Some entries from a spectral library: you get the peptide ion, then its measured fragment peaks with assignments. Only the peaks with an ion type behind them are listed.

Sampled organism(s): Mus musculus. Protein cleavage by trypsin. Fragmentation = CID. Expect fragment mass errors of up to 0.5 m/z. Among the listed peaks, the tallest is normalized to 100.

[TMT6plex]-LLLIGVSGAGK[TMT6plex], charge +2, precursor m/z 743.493
315.3 -- 8 (a1)
343.2 -- 18 (b1)
376.3 -- 14 (y1)
433.3 -- 16 (y2)
456.3 -- 35 (b2)
504.3 -- 11 (y3)
561.3 -- 30 (y4)
569.4 -- 63 (b3)
570.3 -- 8 (b3 isotope)
648.3 -- 58 (y5)
682.4 -- 76 (b4)
734.5 -- 47 (prec-18^2+)
747.3 -- 16 (y6)
804.4 -- 100 (y7)
838.4 -- 46 (b6)
917.5 -- 56 (y8)
925.4 -- 28 (b7)
1030.6 -- 35 (y9)
1053.5 -- 13 (b9)
1143.7 -- 25 (y10)
Reliability: very strong

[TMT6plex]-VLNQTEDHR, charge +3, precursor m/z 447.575
156.6 -- 2 (y2^2+)
312.1 -- 8 (y2)
329.2 -- 9 (y5^2+ or b1)
342.7 -- 5 (b4^2+)
427.0 -- 11 (y3)
441.8 -- 100 (prec-18^3+)
556.1 -- 21 (y4 or b3)
657.1 -- 11 (y5)
684.4 -- 7 (b4)
1029.4 -- 1 (b7)
Reliability: very strong